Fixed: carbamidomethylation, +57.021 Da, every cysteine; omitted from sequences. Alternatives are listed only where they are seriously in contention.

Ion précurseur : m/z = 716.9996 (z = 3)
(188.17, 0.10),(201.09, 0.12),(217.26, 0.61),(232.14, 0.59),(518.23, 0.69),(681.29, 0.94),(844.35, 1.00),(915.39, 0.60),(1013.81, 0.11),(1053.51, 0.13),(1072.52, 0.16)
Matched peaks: 232.14 y2; 518.23 y5; 681.29 y6; 844.35 y7; 915.39 y8; 201.09 b2; 1053.51 b10-H2O
Likeliest peptide: EAILKNEDGTYAYYGNDGR (prob. 0.90)
PTMs: none
Formula: C93H137N25O34
Calculated mass: 2147.9760 Da
Share of listed intensity explained: 81%
Bonds covered: 6 of 18
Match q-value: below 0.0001
Source protein: dextransucrase (gtfB, M4JBT9)
Residues: 1129-1147
Taxon: Streptococcus mutans
Measured neutral mass: 2147.977 Da

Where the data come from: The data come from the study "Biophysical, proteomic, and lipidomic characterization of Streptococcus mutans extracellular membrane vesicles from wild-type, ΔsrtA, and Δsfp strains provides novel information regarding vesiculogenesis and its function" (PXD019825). Species of origin: Streptococcus mutans serotype C. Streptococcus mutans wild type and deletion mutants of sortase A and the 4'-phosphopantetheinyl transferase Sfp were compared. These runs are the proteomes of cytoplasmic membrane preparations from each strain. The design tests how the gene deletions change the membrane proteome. Sample details: material: cytoplasmic membrane; medium: Terleckyj defined medium; genotype: sfp deletion. Peptides were generated by digestion with trypsin. The data come from Q Exactive HF.